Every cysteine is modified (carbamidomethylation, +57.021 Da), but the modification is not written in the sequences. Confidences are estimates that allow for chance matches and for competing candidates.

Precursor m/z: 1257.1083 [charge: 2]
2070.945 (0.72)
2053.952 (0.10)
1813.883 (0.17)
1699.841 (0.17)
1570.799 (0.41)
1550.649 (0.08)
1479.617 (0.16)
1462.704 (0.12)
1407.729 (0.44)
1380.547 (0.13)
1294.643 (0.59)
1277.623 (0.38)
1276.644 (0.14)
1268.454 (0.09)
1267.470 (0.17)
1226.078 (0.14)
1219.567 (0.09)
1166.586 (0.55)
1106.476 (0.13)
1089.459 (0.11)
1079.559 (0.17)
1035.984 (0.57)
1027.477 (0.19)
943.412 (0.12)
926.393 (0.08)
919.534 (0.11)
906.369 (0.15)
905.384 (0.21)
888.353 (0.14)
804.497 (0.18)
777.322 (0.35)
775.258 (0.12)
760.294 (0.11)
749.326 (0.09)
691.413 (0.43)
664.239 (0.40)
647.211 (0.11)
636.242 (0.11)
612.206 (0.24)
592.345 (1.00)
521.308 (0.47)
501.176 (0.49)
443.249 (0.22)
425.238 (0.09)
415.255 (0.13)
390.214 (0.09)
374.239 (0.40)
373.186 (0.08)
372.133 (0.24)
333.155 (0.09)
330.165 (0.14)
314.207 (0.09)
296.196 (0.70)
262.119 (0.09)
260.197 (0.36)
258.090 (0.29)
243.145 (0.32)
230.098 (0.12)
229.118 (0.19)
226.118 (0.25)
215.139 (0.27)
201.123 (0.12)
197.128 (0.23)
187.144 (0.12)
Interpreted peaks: [(260.197, "y2"), (374.239, "y3"), (521.308, "y4"), (592.345, "y5"), (691.413, "y6"), (804.497, "y7"), (1079.559, "y9"), (1166.586, "y10"), (1294.643, "y11"), (1407.729, "y12"), (1570.799, "y13"), (1699.841, "y14"), (1813.883, "y15"), (2070.945, "y17"), (1035.984, "y17^2"), (215.139, "b2"), (314.207, "b3"), (443.249, "b4"), (943.412, "b8"), (1106.476, "b9"), (1219.567, "b10"), (1276.644, "y11-H2O"), (1277.623, "y11-NH3"), (2053.952, "y17-NH3"), (1027.477, "y17-NH3^2"), (197.128, "b2-H2O"), (296.196, "b3-H2O"), (425.238, "b4-H2O"), (926.393, "b8-NH3"), (1089.459, "b9-NH3"), (187.144, "a2"), (415.255, "a4"), (201.123, "TV internal"), (229.118, "VE internal"), (243.145, "NK internal"), (258.090, "PC internal"), (262.119, "FN internal"), (330.165, "TVE internal"), (333.155, "AFN internal"), (372.133, "PCN internal"), (390.214, "FNK internal"), (501.176, "EPCN internal"), (664.239, "PCNEY internal"), (777.322, "PCNEYI internal")]
Hits:
- LTVEPCNEYIQSCDIVAFNKI (99%)
Monoisotopic mass: 2512.1978 Da
Share of listed intensity explained: 82%
Backbone bonds with an ion: 16 of 20
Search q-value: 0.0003

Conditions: The proteins had been digested by trypsin. Data were collected on Q Exactive HF.